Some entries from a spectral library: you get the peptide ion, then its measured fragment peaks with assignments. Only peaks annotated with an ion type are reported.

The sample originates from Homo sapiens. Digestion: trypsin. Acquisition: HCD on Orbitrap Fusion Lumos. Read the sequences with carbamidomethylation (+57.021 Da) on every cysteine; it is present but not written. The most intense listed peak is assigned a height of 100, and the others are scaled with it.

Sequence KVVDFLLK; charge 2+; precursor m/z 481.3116
[
[120.082, 60] = imm(F)
[129.103, 100] = y1-H2O
[130.087, 26] = y1-NH3
[147.114, 44] = y1
[211.145, 9] = b2-NH3
[260.199, 35] = y2
[314.174, 12] = int VVD
[362.174, 32] = int VDF
[373.284, 12] = y3
[376.190, 20] = int DFL
[461.246, 14] = int VVDF
[475.259, 26] = int VDFL
[489.276, 9] = int DFLL
[520.352, 27] = y4
[572.313, 10] = b5-NH3
[589.342, 10] = b5
[635.385, 16] = y5
[702.430, 16] = b6
[734.452, 77] = y6
[833.521, 56] = y7
]
Reliability: high, 99%